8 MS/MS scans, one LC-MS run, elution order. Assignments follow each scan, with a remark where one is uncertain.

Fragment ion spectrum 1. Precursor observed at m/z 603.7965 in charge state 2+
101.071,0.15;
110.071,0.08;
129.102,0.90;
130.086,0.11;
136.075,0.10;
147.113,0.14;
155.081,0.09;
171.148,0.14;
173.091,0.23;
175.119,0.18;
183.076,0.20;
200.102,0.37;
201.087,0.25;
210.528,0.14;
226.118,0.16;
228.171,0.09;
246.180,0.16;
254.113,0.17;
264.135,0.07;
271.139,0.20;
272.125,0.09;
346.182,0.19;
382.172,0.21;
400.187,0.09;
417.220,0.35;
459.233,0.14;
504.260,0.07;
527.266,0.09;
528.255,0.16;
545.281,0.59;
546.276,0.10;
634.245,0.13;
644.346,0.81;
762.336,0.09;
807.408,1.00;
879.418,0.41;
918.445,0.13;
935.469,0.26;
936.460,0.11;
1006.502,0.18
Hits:
1. EAAQYVQAGNR | near certain, 99%
Formula: C50H79N17O18
Mass error: -0.4 ppm
Matched intensity: 63%
Bond coverage: 8 of 10
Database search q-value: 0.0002
Peak annotations: [(101.07, "Imm-Q"), (136.08, "Imm-Y"), (173.09, "a2"), (175.12, "y1"), (183.08, "b2-18"), (200.10, "int. AQ"), (201.09, "b2"), (254.11, "b3-18"), (271.14, "int. AAQ"), (272.13, "b3"), (346.18, "y3"), (382.17, "b4-18"), (400.19, "b4"), (417.22, "y4"), (528.26, "y5-17"), (545.28, "y5"), (644.35, "y6"), (807.41, "y7"), (935.47, "y8"), (1006.50, "y9")]

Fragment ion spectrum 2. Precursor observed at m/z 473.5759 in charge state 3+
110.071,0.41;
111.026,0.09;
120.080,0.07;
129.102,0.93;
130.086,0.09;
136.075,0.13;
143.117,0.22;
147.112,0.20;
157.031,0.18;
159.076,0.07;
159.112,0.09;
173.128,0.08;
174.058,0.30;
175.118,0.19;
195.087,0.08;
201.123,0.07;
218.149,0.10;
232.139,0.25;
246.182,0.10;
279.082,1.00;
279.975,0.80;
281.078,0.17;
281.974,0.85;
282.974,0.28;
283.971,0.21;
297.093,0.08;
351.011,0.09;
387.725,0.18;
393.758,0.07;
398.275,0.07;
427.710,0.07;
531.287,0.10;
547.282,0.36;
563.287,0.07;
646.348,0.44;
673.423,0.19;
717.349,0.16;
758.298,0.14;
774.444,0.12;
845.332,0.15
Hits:
1. VGHASIHADLADGR | toss-up, 45%
2. VGHASLHADLADGR | toss-up, 45%
Peak annotations (top candidate): [(110.07, "Imm-H"), (129.10, "a2"), (175.12, "y1"), (232.14, "y2"), (427.71, "y8^2"), (531.29, "y5"), (563.29, "y11^2"), (717.35, "y7")]

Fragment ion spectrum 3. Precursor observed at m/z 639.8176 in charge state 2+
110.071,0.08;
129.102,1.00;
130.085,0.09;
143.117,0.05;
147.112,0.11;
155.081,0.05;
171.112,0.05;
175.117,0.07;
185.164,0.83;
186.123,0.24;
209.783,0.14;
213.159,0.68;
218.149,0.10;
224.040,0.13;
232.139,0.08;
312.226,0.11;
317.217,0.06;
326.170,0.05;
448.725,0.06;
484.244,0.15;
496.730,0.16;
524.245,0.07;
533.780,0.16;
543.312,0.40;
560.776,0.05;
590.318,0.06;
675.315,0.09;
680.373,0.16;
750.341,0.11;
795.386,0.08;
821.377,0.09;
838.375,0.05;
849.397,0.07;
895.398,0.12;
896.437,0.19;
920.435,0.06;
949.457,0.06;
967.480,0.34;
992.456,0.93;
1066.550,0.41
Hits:
1. TGKPGYWQEGR | near certain, 99%
Formula: C57H83N17O17
Mass error: +4.2 ppm
Matched intensity: 21%
Bond coverage: 7 of 10
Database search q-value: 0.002
Peak annotations: [(175.12, "y1"), (232.14, "y2"), (496.73, "y8^2"), (524.25, "b9^2"), (560.78, "y9^2"), (675.32, "y5"), (838.38, "y6"), (895.40, "y7"), (992.46, "y8")]

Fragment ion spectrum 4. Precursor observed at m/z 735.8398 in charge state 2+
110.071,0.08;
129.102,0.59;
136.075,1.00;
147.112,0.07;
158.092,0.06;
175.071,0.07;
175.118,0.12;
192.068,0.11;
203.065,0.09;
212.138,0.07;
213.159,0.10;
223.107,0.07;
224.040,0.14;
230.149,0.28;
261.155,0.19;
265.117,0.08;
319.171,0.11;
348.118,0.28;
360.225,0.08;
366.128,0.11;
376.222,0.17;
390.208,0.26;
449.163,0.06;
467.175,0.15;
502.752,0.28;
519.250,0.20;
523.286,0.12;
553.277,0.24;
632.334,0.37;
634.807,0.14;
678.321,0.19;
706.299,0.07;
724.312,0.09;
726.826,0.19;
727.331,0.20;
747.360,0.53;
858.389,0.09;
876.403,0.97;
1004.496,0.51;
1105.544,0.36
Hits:
1. DSYTKEDLEASGR | near certain, 99%
Formula: C60H95N17O26
Mass error: +1.1 ppm
Matched intensity: 81%
Bond coverage: 11 of 12
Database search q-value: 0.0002
Peak annotations: [(136.08, "Imm-Y"), (158.09, "y1-17"), (175.07, "a2"), (175.12, "y1"), (203.07, "b2"), (212.14, "int. TK-18"), (230.15, "int. TK"), (265.12, "int. YT"), (319.17, "y3"), (348.12, "b3-18"), (366.13, "b3"), (390.21, "y4"), (449.16, "b4-18"), (467.18, "b4"), (502.75, "y9^2"), (519.25, "y5"), (553.28, "y10^2"), (632.33, "y6"), (634.81, "y11^2"), (678.32, "y12^2"), (706.30, "b6-18"), (724.31, "b6"), (726.83, "parent-18^2"), (727.33, "parent-18^2 iso1"), (747.36, "y7"), (858.39, "y8-18"), (876.40, "y8"), (1004.50, "y9"), (1105.54, "y10")]

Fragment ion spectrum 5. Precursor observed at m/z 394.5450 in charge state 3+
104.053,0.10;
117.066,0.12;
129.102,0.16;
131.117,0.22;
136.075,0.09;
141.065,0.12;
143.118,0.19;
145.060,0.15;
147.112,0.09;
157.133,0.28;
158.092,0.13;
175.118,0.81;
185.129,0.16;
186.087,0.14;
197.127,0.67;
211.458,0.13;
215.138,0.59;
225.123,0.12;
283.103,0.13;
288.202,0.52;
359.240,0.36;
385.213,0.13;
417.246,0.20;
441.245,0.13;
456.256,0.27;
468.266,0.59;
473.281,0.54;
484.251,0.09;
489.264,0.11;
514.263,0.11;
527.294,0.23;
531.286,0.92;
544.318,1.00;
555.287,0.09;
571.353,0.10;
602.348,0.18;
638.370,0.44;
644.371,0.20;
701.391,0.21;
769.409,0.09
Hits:
1. LQGNMGIGHVR | very likely, 90%
Formula: C49H84N18O14S
Mass error: -0.3 ppm
Matched intensity: 22%
Bond coverage: 4 of 10
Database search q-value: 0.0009
Peak annotations: [(104.05, "Imm-M"), (158.09, "y1-17"), (175.12, "y1"), (225.12, "b2-17"), (385.21, "y7^2"), (468.27, "y4"), (638.37, "y6"), (769.41, "y7")]

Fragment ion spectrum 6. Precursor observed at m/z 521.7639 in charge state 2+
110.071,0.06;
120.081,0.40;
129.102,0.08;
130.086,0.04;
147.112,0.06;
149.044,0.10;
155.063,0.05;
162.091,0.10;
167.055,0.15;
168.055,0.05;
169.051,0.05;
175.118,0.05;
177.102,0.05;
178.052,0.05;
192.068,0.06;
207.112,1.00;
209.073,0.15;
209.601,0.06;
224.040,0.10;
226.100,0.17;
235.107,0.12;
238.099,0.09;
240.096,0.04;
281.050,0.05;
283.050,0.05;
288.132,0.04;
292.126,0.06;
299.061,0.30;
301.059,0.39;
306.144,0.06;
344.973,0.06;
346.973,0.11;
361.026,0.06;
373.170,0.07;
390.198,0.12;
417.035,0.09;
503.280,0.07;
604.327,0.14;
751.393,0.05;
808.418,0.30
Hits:
1. SFGFTLNEK | near certain, 99%
Formula: C48H71N11O15
Mass error: +0.1 ppm
Matched intensity: 51%
Bond coverage: 6 of 8
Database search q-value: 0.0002
Peak annotations: [(120.08, "Imm-F"), (129.10, "y1-18"), (130.09, "y1-17"), (147.11, "y1"), (207.11, "a2"), (235.11, "b2"), (288.13, "int. GFT-18"), (292.13, "b3"), (306.14, "int. GFT"), (373.17, "y3-17"), (390.20, "y3"), (503.28, "y4"), (604.33, "y5"), (751.39, "y6"), (808.42, "y7")]

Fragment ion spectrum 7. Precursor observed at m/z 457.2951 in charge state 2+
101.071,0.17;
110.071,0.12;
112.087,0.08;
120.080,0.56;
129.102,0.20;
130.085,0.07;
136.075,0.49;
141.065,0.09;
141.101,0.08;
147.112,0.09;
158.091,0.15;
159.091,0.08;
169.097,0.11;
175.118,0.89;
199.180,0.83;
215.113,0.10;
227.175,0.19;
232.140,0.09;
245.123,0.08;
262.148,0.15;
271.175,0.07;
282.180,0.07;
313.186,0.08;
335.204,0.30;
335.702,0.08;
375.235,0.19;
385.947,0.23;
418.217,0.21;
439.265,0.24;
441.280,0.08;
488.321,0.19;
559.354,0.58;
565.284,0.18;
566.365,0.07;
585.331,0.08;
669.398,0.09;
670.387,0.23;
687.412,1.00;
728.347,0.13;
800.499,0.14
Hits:
1. LLQALLSR | near certain, 99%
Formula: C41H76N12O11
Mass error: -0.0 ppm
Matched intensity: 62%
Bond coverage: 7 of 7
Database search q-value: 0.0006
Peak annotations: [(101.07, "Imm-Q"), (112.09, "Imm-R-17"), (158.09, "y1-17"), (175.12, "y1"), (199.18, "a2"), (227.18, "b2"), (245.12, "y2-17"), (262.15, "y2"), (271.18, "y5-18^2"), (313.19, "int. LQA"), (335.20, "y6-18^2"), (335.70, "y6-17^2"), (375.24, "y3"), (488.32, "y4"), (559.35, "y5"), (669.40, "y6-18"), (670.39, "y6-17"), (687.41, "y6"), (800.50, "y7")]

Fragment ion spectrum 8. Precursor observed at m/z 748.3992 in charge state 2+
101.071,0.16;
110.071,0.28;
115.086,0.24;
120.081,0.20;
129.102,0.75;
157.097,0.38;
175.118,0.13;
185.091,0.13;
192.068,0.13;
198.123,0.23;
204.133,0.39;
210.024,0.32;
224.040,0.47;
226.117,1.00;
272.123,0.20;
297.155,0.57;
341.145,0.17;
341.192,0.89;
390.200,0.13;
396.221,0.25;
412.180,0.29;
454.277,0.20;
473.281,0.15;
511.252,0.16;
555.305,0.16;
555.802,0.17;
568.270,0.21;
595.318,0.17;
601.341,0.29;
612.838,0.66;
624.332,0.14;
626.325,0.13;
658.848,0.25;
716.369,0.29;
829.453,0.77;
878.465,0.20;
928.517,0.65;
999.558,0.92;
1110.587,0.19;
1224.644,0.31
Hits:
1. GVDPQAVLDFIHGK | near certain, 99%
Formula: C68H106N18O20
Mass error: +0.5 ppm
Matched intensity: 78%
Bond coverage: 10 of 13
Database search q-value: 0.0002
Peak annotations: [(101.07, "Imm-Q"), (110.07, "Imm-H"), (120.08, "Imm-F"), (129.10, "a2"), (157.10, "b2"), (198.12, "int. PQ-28"), (204.13, "y2"), (226.12, "int. PQ"), (272.12, "b3"), (297.16, "int. PQA"), (341.15, "int. DPQ"), (341.19, "y3"), (396.22, "int. PQAV"), (412.18, "int. DPQA"), (454.28, "y4"), (555.31, "y10-18^2"), (555.80, "y10-17^2"), (568.27, "b6"), (601.34, "y5"), (612.84, "y11^2"), (624.33, "int. PQAVLD"), (716.37, "y6"), (829.45, "y7"), (928.52, "y8"), (999.56, "y9"), (1110.59, "y10-17")]

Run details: The proteins were cleaved with trypsin. Analysis was carried out on Q Exactive HF.